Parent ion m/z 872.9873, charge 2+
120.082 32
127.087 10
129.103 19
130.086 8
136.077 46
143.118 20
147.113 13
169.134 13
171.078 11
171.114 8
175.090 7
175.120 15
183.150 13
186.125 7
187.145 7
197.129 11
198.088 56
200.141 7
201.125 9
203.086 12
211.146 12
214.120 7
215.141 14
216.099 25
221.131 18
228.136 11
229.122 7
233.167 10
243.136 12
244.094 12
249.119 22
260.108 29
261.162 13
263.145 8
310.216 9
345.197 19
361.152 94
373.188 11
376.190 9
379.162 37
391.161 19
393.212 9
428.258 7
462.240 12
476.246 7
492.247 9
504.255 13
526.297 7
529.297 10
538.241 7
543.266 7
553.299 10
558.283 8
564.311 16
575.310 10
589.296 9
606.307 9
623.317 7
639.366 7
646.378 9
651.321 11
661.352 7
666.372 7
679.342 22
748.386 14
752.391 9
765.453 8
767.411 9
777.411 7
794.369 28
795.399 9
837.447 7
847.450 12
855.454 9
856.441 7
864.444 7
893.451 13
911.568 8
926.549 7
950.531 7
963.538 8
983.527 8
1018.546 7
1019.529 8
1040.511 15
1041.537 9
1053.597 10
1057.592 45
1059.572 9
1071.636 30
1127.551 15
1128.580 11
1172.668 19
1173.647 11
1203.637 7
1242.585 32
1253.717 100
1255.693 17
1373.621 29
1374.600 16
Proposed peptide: (cam)-GTYIPVPIVSELQSGK (prob. 0.75)
Fragment assignments: y1 = 147.113 | y6 = 661.352 | y7 = 748.386 | y8 = 847.450 | y10 = 1057.592 | y10(2+) = 529.297 | y12 = 1253.717 | b2 = 216.099 | b3 = 379.162 | b4 = 492.247 | b5 = 589.296 | y1-H2O = 129.103 | y1-NH3 = 130.086 | y2-H2O = 186.125 | b2-H2O = 198.088 | b3-H2O = 361.152 | b7-H2O = 767.411 | immonium Y = 136.077

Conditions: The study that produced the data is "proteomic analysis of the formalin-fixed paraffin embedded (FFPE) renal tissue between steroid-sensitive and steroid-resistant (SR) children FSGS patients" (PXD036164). Biological source: Homo sapiens. Recorded for this sample: material: kidney biopsy, formalin-fixed paraffin-embedded; clinical group: focal segmental glomerulosclerosis (children). Proteins were subjected to digestion with trypsin. Acquisition details: instrument Q Exactive HF, fragmentation HCD.